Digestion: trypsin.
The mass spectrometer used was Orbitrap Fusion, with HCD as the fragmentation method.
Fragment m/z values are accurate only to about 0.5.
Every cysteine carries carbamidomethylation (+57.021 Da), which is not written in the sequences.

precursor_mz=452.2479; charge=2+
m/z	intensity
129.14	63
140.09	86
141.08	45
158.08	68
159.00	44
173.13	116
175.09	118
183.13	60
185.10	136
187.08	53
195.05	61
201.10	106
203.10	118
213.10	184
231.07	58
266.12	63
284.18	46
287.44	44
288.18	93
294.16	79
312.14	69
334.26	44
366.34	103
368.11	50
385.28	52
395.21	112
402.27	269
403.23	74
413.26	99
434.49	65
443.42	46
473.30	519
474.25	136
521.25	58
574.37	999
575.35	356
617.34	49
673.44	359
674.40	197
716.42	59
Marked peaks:
mz,ion
175.09,y1
288.18,y2
402.27,y3
473.30,y4
574.37,y5
673.44,y6
231.07,b2
158.08,y1-NH3
385.28,y3-NH3
213.10,b2-H2O
312.14,b3-H2O
413.26,b4-H2O
203.10,a2
443.42,p-H2O^2
474.25,y4 13C
575.35,y5 13C
674.40,y6 13C
Best match: ETVTANLR (confidence 0.99)
Theoretical neutral mass: 902.4821 Da; Precursor error: -1.0 ppm; Share of listed intensity explained: 70%; Bonds covered: 6 of 7; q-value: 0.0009; Observed mass: 902.481 Da